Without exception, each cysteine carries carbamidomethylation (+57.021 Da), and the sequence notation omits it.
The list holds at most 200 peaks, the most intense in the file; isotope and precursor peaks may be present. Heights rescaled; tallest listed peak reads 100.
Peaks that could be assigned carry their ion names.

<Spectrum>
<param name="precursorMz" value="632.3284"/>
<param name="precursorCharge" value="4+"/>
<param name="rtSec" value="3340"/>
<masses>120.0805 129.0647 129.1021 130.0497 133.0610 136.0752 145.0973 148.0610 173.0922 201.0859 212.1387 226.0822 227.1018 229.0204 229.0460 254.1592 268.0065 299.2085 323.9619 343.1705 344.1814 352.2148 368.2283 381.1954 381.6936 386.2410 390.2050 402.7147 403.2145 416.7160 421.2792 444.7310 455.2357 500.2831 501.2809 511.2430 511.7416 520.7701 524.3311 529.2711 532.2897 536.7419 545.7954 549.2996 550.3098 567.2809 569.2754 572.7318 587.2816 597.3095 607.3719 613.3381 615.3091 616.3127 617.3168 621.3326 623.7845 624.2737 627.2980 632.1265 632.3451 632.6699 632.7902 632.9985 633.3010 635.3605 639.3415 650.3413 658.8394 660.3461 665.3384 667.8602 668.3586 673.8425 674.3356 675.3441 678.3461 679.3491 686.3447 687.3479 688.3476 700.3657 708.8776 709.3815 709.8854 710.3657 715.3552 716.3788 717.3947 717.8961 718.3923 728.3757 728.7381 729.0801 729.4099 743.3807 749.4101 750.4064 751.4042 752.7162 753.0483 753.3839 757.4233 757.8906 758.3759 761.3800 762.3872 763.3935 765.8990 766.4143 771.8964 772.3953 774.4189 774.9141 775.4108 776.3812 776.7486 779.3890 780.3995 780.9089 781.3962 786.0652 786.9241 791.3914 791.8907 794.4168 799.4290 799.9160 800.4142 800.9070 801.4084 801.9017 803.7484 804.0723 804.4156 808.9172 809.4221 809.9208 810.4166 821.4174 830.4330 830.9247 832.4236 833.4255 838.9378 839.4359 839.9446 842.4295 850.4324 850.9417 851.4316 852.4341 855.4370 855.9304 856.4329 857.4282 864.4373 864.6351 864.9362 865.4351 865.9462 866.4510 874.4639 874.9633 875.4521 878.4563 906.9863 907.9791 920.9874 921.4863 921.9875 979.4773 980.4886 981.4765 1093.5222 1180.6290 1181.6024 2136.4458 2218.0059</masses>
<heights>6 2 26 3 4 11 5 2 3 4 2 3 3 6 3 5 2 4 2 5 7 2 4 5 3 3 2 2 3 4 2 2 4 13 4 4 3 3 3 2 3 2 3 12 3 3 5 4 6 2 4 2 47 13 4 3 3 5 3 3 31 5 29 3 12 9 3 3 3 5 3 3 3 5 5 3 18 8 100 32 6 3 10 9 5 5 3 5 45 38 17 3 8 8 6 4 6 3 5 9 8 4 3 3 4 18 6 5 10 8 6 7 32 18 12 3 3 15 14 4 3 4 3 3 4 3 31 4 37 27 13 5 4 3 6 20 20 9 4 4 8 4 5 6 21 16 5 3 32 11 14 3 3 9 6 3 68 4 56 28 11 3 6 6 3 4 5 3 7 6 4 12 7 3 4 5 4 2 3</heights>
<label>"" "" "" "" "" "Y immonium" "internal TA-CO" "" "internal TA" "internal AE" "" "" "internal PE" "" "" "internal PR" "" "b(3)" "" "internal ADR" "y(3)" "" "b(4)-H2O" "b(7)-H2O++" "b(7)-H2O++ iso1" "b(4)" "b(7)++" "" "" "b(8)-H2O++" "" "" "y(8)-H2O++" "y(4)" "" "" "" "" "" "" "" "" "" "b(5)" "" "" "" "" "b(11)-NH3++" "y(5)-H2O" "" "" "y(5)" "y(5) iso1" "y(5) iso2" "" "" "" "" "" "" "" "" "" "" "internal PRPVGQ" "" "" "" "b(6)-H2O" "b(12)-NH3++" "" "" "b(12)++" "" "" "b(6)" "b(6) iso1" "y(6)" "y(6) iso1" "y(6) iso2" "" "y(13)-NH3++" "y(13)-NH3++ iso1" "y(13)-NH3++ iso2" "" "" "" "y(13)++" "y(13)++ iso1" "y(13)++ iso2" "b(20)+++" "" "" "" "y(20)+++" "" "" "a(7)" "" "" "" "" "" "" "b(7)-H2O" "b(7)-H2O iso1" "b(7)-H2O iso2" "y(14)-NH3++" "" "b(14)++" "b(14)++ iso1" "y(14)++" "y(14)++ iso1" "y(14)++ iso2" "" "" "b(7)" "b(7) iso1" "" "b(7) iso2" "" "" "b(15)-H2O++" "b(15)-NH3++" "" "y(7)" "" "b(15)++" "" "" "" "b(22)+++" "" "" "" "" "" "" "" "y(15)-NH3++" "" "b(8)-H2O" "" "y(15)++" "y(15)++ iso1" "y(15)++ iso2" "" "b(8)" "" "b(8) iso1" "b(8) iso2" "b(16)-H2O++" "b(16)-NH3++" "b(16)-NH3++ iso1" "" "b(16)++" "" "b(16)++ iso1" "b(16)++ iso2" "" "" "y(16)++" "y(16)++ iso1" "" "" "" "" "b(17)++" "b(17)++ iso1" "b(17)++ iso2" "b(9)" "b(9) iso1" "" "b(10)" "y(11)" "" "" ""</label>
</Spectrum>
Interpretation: KGLSYETAENPRPVGQLADRPEV (confident, 99%)
Intensity explained: 66% | Cleavages seen: 17 of 22 | Source protein: Reticulon-1 (RTN1, Q16799) | Position in protein: 364-386 | Measured neutral mass: 2525.284 Da | Order not fixed by the main ion series: K1-L3, P11-R12, P13-V14, P21-E22

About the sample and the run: Taxonomy: Homo sapiens. Conditions of this sample: material: frontal cortex; clinical group: Alzheimer's disease. The enzyme used for digestion was Lys-N. Precursors were fragmented using HCD; instrument: Orbitrap Eclipse.